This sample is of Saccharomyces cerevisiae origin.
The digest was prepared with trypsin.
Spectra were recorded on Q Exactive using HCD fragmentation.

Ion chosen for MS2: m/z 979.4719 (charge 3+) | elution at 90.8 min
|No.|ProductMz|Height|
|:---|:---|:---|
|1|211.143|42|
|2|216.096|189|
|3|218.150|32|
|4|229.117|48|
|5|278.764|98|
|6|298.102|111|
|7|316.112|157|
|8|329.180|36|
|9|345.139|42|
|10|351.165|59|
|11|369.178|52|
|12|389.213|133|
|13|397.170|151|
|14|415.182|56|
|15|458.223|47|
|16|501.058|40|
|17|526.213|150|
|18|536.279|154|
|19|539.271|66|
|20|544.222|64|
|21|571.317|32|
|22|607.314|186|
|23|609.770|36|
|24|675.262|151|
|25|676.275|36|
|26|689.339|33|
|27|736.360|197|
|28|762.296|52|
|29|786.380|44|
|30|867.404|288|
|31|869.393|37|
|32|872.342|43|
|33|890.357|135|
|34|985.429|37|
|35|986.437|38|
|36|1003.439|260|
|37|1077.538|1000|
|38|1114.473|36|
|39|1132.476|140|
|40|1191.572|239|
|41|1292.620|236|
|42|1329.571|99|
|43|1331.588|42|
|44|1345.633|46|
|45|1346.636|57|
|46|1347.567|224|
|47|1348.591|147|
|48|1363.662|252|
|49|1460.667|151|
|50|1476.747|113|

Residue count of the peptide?
Number of residues: 27.

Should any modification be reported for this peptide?
No, nothing to report.

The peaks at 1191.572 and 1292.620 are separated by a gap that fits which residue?
The residue matching the gap of 101.048 is threonine (T), residue mass 101.048.

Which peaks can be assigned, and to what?
218.150 y2 +AK
389.213 y4 +GN
536.279 y5 +F
607.314 y6 +A
736.360 y7 +E
867.404 y8 +M
1077.538 y10 +PI
539.271 y10^2
1191.572 y11 +N
1292.620 y12 +T
1363.662 y13 +A
1476.747 y14 +L
316.112 b3 +EGE
415.182 b4 +V
544.222 b5 +E
675.262 b6 +M
762.296 b7 +S
890.357 b8 +Q
1003.439 b9 +I
1132.476 b10 +E
1347.567 b12 +SQ
1460.667 b13 +I
1345.633 y13-H2O
1346.636 y13-NH3
298.102 b3-H2O
397.170 b4-H2O
526.213 b5-H2O
872.342 b8-H2O
985.429 b9-H2O
1114.473 b10-H2O
1329.571 b12-H2O
211.143 internal PI
216.096 internal SQ
229.117 internal EV
329.180 internal SQI
345.139 internal ESQ
458.223 internal SQIE
986.437 b9-H2O M+1

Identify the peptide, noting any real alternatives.
EGEVEMSQIESQILATNPIMEAFGNAK
How sure: 0.99

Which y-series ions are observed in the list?
y2, y4, y5, y6, y7, y8, y10, y11, y12, y13 and y14.